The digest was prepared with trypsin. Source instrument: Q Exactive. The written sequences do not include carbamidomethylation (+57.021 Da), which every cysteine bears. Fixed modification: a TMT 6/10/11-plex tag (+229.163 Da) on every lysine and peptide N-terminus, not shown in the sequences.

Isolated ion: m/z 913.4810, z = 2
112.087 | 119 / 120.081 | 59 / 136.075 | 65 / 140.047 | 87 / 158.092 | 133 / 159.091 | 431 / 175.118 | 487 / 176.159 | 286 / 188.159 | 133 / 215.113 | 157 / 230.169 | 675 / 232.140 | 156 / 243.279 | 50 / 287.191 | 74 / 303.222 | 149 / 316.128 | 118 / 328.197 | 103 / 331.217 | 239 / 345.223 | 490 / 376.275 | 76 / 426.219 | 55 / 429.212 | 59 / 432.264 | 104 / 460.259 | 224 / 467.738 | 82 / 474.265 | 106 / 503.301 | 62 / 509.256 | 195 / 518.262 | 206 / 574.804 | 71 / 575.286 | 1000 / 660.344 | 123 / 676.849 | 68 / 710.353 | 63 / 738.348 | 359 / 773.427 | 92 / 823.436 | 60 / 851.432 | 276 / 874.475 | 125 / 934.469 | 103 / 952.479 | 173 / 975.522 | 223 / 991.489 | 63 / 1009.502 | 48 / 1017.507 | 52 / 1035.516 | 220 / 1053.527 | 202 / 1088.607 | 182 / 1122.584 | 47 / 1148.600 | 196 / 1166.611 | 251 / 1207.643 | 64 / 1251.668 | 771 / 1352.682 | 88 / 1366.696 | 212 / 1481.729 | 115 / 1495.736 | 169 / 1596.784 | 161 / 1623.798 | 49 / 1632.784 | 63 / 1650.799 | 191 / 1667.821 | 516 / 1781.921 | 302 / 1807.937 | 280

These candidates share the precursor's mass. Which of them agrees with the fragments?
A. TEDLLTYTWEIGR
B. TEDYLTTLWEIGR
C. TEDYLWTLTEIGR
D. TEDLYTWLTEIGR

Choice B, TEDYLTTLWEIGR. Count the b and y ions that match: 14 for A, 22 for B, 16 for C and 16 for D.

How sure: firm, 99%
Fragment assignments:
  112.09 immonium R-NH3
  136.08 immonium Y
  158.09 y1-NH3
  159.09 immonium W
  175.12 y1
  215.11 y2-NH3
  230.17 tag ion
  232.14 y2
  303.22 a1
  316.13 int(WE)
  328.20 y3-NH3
  331.22 b1
  345.22 y3
  429.21 int(LWE)
  432.26 a2
  460.26 b2
  474.27 y4
  575.29 b3
  660.34 y5
  710.35 a4
  738.35 b4
  773.43 y6
  823.44 a5
  851.43 b5
  874.48 y7
  934.47 b6-H2O
  952.48 b6
  975.52 y8
  1035.52 b7-H2O
  1053.53 b7
  1088.61 y9
  1148.60 b8-H2O
  1166.61 b8
  1251.67 y10
  1352.68 b9
  1366.70 y11
  1481.73 b10
  1495.74 y12